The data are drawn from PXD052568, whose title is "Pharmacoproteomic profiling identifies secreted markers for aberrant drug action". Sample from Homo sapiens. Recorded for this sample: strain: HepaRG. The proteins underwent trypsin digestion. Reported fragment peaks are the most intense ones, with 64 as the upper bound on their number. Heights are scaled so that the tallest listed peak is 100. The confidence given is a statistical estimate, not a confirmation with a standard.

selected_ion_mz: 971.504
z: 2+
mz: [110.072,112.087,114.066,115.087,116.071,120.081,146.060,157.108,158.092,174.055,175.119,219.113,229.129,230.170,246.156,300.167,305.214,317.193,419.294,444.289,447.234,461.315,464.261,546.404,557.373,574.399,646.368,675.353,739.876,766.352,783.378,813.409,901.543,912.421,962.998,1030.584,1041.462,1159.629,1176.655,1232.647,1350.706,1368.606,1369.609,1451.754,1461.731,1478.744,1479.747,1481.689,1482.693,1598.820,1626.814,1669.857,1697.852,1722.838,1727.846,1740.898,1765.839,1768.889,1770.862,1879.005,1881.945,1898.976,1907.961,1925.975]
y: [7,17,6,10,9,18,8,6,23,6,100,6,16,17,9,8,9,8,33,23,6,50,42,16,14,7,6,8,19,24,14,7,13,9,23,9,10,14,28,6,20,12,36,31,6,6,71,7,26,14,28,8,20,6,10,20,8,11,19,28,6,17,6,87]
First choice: (tmtpro)-RLPTEEEW(kyn)EFAAR (probable)
Chemical formula: C80[13C]7H133N21[15N]2O27 | Calculated mass: 1940.9917 Da | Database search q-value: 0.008 | Protein match: Inactive C-alpha-formylglycine-generating enzyme 2 (SUMF2, Q8NBJ7)
Peak identities: 175.119: y_1; 246.156: y_2; 317.193: y_3; 464.261: y_4; 783.378: y_6; 912.421: y_7; 1041.462: y_8; 1368.606: y_11; 1481.689: y_12; 461.315: b_1; 574.399: b_2; 901.543: b_5; 1030.584: b_6; 1159.629: b_7; 675.353: b_8++; 1478.744: b_9; 739.876: b_9++; 813.409: b_10++; 157.108: y_1-H2O; 158.092: y_1-NH3; 229.129: y_2-NH3; 300.167: y_3-NH3; 447.234: y_4-NH3; 766.352: y_6-NH3; 557.373: b_2-NH3; 546.404: a_2; 962.998: precursor-NH3++; 219.113: int. FA; 112.087: immonium R-NH3; 120.081: immonium F; 305.214: whole tag